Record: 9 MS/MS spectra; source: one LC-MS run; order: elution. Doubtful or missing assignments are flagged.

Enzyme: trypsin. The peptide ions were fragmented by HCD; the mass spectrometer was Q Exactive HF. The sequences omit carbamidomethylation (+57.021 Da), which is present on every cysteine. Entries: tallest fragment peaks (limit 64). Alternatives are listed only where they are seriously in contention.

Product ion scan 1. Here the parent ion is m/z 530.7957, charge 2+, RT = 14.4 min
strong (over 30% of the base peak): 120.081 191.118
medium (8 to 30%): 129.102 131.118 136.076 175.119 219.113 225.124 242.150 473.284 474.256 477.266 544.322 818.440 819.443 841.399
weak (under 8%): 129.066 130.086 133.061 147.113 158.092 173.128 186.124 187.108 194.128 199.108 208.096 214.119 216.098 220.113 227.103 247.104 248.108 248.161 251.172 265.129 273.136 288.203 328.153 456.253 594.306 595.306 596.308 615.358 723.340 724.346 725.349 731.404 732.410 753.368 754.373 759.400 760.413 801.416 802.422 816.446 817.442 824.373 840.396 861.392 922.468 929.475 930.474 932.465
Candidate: LQSNAAGQLR as its M+3 isotope
ID confidence: 0.90
Cleavages seen: 6 of 9 | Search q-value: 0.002 | Stretches of unproven order: L1-Q2, S3-N4, G7-Q8
Explained peaks: 175.119: y1 | 288.203: y2 | 473.284: y4 | 544.322: y5 | 615.358: y6 | 242.150: b2 | 158.092: y1-NH3 | 456.253: y4-NH3 | 225.124: b2-NH3

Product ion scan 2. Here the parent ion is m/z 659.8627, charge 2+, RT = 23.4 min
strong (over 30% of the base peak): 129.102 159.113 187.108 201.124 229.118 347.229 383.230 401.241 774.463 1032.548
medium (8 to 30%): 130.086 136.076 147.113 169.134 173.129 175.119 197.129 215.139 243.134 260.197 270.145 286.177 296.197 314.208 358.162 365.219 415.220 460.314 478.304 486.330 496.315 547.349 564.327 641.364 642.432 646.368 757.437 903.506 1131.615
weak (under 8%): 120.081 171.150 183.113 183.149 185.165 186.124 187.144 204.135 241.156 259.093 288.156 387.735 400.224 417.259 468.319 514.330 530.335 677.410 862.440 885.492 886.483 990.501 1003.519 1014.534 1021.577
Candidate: SVVEEPLFNRK as its M+1 isotope
ID confidence: 0.99
Cleavages seen: 8 of 10 | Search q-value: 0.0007 | Stretches of unproven order: S1-V2, N9-R10
Explained peaks: 147.113: y1 | 417.259: y3 | 564.327: y4 | 677.410: y5 | 774.463: y6 | 387.735: y6²⁺ | 903.506: y7 | 1032.548: y8 | 1131.615: y9 | 187.108: b2 | 286.177: b3 | 415.220: b4 | 129.102: y1-H2O | 130.086: y1-NH3 | 757.437: y6-NH3 | 885.492: y7-H2O | 886.483: y7-NH3 | 1014.534: y8-H2O | 159.113: a2 | 201.124: internal VE-CO | 229.118: internal VE | 259.093: internal EE | 358.162: internal VEE | 120.081: immonium F

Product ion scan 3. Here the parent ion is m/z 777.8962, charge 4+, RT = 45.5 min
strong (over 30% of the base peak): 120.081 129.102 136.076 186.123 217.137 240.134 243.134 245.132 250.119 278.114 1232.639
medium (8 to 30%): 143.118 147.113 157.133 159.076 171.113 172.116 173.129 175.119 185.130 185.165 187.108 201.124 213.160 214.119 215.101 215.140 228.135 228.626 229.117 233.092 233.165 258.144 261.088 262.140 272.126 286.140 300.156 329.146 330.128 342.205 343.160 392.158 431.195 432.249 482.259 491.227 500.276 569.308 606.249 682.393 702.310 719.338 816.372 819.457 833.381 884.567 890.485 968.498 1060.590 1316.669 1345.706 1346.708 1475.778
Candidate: NYNVDLNVDDVGTVIEIGDGIAHIHGLDK as its M+3 isotope
ID confidence: 0.99
Cleavages seen: 15 of 28 | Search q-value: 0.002 | Stretches of unproven order: N1-Y2, V8-I17, G18-D19, G20-I21, G26-L27
Explained peaks: 147.113: y1 | 262.140: y2 | 432.249: y4 | 569.308: y5 | 682.393: y6 | 228.135: y6³⁺ | 819.457: y7 | 890.485: y8 | 1060.590: y10 | 1232.639: y12 | 278.114: b2 | 392.158: b3 | 491.227: b4 | 606.249: b5 | 719.338: b6 | 833.381: b7 | 129.102: y1-H2O | 261.088: b2-NH3 | 702.310: b6-NH3 | 250.119: a2 | 240.134: internal VGT-H2O | 258.144: internal VGT | 272.126: internal DVG | 286.140: internal IGD | 300.156: internal EIG | 329.146: internal NVD | 330.128: internal VDD | 342.205: internal VIE | 343.160: internal DLN | 136.076: immonium Y

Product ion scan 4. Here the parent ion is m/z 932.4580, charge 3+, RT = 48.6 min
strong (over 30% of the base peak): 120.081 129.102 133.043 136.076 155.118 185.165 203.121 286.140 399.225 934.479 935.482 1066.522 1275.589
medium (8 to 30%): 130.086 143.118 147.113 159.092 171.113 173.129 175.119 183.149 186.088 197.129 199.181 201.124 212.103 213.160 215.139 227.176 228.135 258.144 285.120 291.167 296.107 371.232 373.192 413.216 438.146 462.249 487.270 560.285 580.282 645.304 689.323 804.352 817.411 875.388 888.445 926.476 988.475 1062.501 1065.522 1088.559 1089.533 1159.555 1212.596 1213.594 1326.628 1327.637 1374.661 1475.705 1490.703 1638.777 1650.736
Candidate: GDLIITMGAGNIYTVGETLADEFKHE as its M+1 isotope
ID confidence: 0.98
Cleavages seen: 14 of 25 | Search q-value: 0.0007 | Stretches of unproven order: G1-L3, I5-I12, G16-E17, H25-E26
Explained peaks: 285.120: y2 | 413.216: y3 | 560.285: y4 | 689.323: y5 | 804.352: y6 | 875.388: y7 | 988.475: y8 | 1089.533: y9 | 1275.589: y11 | 1374.661: y12 | 1475.705: y13 | 1638.777: y14 | 286.140: b3 | 399.225: b4 | 258.144: a3 | 371.232: a4 | 186.088: internal GAG | 120.081: immonium F | 136.076: immonium Y

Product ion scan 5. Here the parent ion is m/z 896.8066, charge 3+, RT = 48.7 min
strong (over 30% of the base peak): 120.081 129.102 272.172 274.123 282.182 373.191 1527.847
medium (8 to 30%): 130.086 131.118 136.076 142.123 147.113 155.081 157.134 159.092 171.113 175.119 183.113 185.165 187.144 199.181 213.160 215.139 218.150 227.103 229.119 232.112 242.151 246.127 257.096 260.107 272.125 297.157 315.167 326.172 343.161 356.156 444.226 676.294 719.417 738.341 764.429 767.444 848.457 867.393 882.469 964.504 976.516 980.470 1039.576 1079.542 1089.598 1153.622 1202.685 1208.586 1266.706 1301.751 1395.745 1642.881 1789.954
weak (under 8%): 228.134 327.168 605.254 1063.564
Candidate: ICVIAN[Deamidated]GVAFDPEVILQEMEALKK
ID confidence: 0.80
Not ruled out: ICVIANGVAFDPEVILQEMEALKK as its M+1 isotope 0.10
Explained peaks, assuming the first: 147.113: y1 | 719.417: y6 | 848.457: y7 | 976.516: y8 | 1089.598: y9 | 1202.685: y10 | 1301.751: y11 | 1527.847: y13 | 764.429: y13²⁺ | 1642.881: y14 | 1789.954: y15 | 274.123: b2 | 373.191: b3 | 129.102: y1-H2O | 130.086: y1-NH3 | 246.127: a2 | 228.134: internal GVA | 272.125: internal N[Deamidated]GV | 326.172: internal PEV | 343.161: internal AN[Deamidated]GV | 444.226: internal CVIA | 120.081: immonium F

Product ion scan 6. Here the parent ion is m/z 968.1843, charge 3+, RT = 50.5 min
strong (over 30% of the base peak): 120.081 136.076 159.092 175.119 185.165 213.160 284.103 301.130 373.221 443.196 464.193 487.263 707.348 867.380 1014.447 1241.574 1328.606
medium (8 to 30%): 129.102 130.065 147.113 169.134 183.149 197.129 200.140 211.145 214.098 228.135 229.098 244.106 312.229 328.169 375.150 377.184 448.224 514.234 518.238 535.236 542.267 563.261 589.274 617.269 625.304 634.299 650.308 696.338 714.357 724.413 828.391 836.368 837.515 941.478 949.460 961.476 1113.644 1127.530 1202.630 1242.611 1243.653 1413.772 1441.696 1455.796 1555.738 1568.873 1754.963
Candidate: VLVWPVDNSHWLNVEYILHELVAR as its M+1 isotope
ID confidence: 0.90
Cleavages seen: 9 of 23 | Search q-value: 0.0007 | Protein match: glucuronosyltransferase (UGT2A1, A0A8V0XIM9) | Stretches of unproven order: V1-L2, P5-H10, N13-E15, Y16-L18, H19-A23
Explained peaks: 175.119: y1 | 724.413: y6 | 1113.644: y9 | 1455.796: y12 | 1568.873: y13 | 1754.963: y14 | 1202.630: y20²⁺ | 213.160: b2 | 312.229: b3 | 185.165: a2 | 136.076: immonium Y | 159.092: immonium W

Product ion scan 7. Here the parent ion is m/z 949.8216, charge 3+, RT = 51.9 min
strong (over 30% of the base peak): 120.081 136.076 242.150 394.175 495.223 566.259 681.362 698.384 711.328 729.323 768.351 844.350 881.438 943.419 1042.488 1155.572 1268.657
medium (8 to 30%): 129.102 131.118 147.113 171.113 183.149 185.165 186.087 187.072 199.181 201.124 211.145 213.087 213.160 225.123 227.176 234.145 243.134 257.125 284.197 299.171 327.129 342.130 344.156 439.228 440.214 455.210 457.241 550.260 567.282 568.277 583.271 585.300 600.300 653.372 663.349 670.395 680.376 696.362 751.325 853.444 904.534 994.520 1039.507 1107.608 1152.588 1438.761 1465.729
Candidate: LQTNGALPDELQQGLLLVVDYATCSK as its M+1 isotope
ID confidence: 0.85
Not ruled out: LQTNGALPDELQ[Deamidated]QGLLLVVDYATCSK 0.05; LQTNGALPDELQQ[Deamidated]GLLLVVDYATCSK 0.05
Cleavages seen: 19 of 25 | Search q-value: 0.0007 | Protein match: pancreatic elastase II (CELA2A, A0A3Q2U6P1) | Stretches of unproven order: L1-Q2, T3-N4, G5-A6, P8-E10
Explained peaks, assuming the first: 147.113: y1 | 234.145: y2 | 394.175: y3 | 495.223: y4 | 566.259: y5 | 729.323: y6 | 844.350: y7 | 943.419: y8 | 1042.488: y9 | 1155.572: y10 | 1268.657: y11 | 1438.761: y13 | 242.150: b2 | 457.241: b4 | 585.300: b6 | 698.384: b7 | 1039.507: b10 | 1152.588: b11 | 1465.729: b14 | 129.102: y1-H2O | 225.123: b2-NH3 | 439.228: b4-H2O | 440.214: b4-NH3 | 568.277: b6-NH3 | 680.376: b7-H2O | 681.362: b7-NH3 | 171.113: internal GL | 183.149: internal LP-CO | 185.165: internal LV-CO | 186.087: internal QG | 199.181: internal LL-CO | 211.145: internal LP | 213.087: internal PD | 213.160: internal LV | 227.176: internal LL | 243.134: internal EL | 257.125: internal QQ | 284.197: internal GLL | 299.171: internal QGL | 342.130: internal PDE | 344.156: internal QTN | 583.271: internal PDELQ | 711.328: internal PDELQQ | 136.076: immonium Y

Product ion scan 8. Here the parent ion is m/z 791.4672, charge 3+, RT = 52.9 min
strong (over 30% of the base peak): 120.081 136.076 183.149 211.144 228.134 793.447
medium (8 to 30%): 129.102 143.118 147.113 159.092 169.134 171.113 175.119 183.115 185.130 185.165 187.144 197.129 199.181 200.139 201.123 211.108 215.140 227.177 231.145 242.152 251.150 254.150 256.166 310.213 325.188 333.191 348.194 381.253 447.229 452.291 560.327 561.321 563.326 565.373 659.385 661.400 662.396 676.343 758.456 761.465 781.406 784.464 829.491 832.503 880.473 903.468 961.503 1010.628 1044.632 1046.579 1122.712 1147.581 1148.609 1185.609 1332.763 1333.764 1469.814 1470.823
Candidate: INPLVAAIIHNTATLAVVLNSAR as its M+1 isotope
ID confidence: 0.90
Cleavages seen: 8 of 22 | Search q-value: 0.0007 | Stretches of unproven order: I1-N2, L4-L15, V18-L19, S21-A22
Explained peaks: 175.119: y1 | 333.191: y3 | 447.229: y4 | 659.385: y6 | 758.456: y7 | 829.491: y8 | 228.134: b2 | 325.188: b3 | 211.108: b2-NH3 | 661.400: b7-H2O | 200.139: a2

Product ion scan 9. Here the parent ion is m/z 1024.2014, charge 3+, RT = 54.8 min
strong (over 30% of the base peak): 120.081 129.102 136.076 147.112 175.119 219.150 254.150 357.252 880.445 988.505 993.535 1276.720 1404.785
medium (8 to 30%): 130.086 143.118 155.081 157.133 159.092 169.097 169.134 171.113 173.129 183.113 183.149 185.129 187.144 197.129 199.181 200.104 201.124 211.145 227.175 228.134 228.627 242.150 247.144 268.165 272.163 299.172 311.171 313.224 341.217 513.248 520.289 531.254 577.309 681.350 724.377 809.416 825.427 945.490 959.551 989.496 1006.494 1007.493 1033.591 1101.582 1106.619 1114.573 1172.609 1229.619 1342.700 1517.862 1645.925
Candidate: QASLTVSGQLEGELAATALGAIYTFGPTFR as its M+1 isotope
ID confidence: 0.90
Cleavages seen: 11 of 29 | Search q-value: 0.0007 | Stretches of unproven order: Q1-A2, S3-E11, G12-A18, I22-Y23, P27-F29
Explained peaks: 175.119: y1 | 520.289: y4 | 577.309: y5 | 724.377: y6 | 825.427: y7 | 1101.582: y9 | 1172.609: y10 | 1229.619: y11 | 1342.700: y12 | 200.104: b2 | 1114.573: b11 | 242.150: internal ALG | 299.172: internal GQL | 120.081: immonium F | 136.076: immonium Y